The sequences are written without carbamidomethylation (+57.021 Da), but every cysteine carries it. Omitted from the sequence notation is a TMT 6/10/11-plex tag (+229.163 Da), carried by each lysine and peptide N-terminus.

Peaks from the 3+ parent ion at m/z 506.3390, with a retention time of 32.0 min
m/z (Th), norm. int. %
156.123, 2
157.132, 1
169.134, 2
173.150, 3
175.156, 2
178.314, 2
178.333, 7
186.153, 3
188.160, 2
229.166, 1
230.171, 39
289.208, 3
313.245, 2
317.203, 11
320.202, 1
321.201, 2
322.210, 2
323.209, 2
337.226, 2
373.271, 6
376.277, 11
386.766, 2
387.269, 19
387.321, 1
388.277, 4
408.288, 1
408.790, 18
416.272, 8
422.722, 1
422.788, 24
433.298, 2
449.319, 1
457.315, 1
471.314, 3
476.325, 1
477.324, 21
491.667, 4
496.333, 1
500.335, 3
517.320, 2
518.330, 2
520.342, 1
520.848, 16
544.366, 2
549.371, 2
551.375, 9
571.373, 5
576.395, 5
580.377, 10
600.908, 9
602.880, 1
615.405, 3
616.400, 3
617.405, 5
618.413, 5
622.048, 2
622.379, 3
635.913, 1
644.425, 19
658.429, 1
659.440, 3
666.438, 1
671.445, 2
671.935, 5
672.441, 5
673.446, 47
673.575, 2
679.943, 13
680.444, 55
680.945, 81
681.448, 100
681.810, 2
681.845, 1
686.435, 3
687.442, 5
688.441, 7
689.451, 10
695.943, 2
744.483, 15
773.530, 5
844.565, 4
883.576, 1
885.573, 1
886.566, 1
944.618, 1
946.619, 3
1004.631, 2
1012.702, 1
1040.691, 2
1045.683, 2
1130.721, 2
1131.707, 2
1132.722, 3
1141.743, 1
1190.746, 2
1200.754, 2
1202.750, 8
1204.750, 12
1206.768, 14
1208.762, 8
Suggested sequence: SVKAPVTK
Posterior probability: 0.99
Could also be: none
Mods: only the fixed ones | Monoisotopic mass: 1515.9957 Da | Explained intensity: 35% | Organism: Homo sapiens | Neutral mass: 1515.995 Da | Order not fixed by the main ion series: none
Annotated peaks:
mz,ion
230.17,cleaved tag
289.21,a1+
317.20,b1+
337.23,y4++
376.28,y1+
387.27,b3++
388.28,a2+
416.27,b2+
422.79,b4++
471.31,b5++
477.32,y2+
500.34,precursor-H2O+++
520.85,b6++
551.38,y6++
571.37,b7++
576.40,y3+
600.91,y7++
673.45,y4+
744.48,y5+
773.53,b3+
844.57,b4+
1040.69,b6+
1141.74,b7+

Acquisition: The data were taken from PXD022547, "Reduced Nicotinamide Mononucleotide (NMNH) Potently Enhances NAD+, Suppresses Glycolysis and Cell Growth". Taxon: Homo sapiens. The sample: material: cultured cells. Digestion protease: trypsin. MS/MS on Orbitrap Fusion Lumos, fragmentation by HCD.